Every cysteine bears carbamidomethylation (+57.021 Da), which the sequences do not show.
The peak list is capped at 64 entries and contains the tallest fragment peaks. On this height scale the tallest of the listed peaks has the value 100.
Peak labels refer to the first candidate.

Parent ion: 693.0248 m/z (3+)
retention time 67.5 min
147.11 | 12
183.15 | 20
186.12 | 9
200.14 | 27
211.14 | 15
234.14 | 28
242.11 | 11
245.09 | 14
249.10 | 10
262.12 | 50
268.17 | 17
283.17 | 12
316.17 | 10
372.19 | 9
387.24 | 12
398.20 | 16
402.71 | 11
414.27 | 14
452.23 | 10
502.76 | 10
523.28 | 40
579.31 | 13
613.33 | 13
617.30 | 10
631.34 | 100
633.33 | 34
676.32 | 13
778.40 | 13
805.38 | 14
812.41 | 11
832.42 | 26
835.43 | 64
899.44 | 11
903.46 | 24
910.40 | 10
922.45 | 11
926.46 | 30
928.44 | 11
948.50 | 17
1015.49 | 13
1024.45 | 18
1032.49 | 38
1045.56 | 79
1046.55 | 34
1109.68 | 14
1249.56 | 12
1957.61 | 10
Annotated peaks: {"147.11": "y1+", "234.14": "y2+", "631.34": "y6+", "316.17": "y6++", "778.40": "y7+", "835.43": "y8+", "948.50": "y9+", "1045.56": "y10+", "523.28": "y10++", "832.42": "b7+", "903.46": "b8+", "452.23": "b8++", "1032.49": "b9+", "922.45": "b17++", "613.33": "y6-H2O+", "1015.49": "b9-NH3+", "200.14": "a2+", "183.15": "PL-CO internal", "186.12": "GK internal", "211.14": "PL internal", "268.17": "PLG internal", "283.17": "PGK internal", "398.20": "PGKD internal"}
Putative peptide: NLKDTPYAEPLGFPGKDSK (99%)
PTMs: none; Elemental formula: C94H145N23O30; Calculated mass: 2076.0528 Da; Precursor mass error: -0.1 ppm; Explained intensity: 61%; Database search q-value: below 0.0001

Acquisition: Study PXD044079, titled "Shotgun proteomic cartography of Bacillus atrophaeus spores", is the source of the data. The sample derives from Bacillus atrophaeus ATCC 9372. Sample details: strain: ATCC 9372; material: spores; extract: SDS-PAGE single band, trypsin digest. The protease used was trypsin. Analysis was carried out on Q Exactive HF.